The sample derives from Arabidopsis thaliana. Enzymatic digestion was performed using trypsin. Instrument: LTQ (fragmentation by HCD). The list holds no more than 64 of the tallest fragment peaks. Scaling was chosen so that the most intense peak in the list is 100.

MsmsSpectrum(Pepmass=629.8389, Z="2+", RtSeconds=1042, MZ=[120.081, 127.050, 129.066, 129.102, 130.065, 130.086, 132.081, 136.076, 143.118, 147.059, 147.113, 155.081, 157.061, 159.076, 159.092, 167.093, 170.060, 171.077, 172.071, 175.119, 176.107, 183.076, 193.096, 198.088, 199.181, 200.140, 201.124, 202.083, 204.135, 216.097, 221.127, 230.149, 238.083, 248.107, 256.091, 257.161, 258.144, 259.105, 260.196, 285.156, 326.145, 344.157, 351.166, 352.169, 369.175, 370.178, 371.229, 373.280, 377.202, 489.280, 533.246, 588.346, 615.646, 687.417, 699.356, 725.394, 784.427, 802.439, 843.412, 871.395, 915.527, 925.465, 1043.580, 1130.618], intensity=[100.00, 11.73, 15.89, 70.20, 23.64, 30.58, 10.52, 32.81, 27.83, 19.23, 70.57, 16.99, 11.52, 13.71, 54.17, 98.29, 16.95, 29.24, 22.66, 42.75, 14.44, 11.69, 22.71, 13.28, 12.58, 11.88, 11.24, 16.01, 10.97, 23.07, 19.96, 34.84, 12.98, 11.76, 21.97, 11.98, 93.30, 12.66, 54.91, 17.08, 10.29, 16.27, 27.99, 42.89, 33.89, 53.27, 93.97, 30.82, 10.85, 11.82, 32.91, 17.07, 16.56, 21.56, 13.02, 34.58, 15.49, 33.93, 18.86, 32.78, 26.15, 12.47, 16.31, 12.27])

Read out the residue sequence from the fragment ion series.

The precursor ion (m/z 629.8389, charge 2+) has a neutral mass of 1257.663 Da.

For the y series, read from the C-terminus and start from water plus a proton (19.018):
y1 175.119: +156.101 = R
y ion 489.280: +314.161 = possibly K + W (order not shown)
y ion 588.346: +99.066 = V
y ion 687.417: +99.071 = V
y ion 802.439: +115.022 = D
y ion 915.527: +113.088 = L/I
y ion 1043.580: +128.053 = Q
y ion 1130.618: +87.038 = S
What remains between the final y ion and the whole peptide (MH+)? 128.05 = A with the terminal +57.02

b ions, from the N-terminus, starting at a proton (1.007):
b1 129.066: +128.059 = A with the terminal +57.02
b2 216.097: +87.031 = S
b3 344.157: +128.060 = Q

Partial sequence: (cam)-ASQLDVV<gap 314.161>R. Mass does not tell L from I, so L stands for either.

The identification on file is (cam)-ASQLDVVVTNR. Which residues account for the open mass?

314.161: VTN, 314.159 by calculation
Calculated mass 1257.668 Da; observed 1257.663 Da.

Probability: 85%
Identified fragments: 175.12 -> y1, 489.28 -> y4, 588.35 -> y5, 687.42 -> y6, 802.44 -> y7, 915.53 -> y8, 1043.58 -> y9, 1130.62 -> y10, 129.07 -> b1, 216.10 -> b2, 344.16 -> b3, 784.43 -> y7-H2O, 198.09 -> b2-H2O, 326.15 -> b3-H2O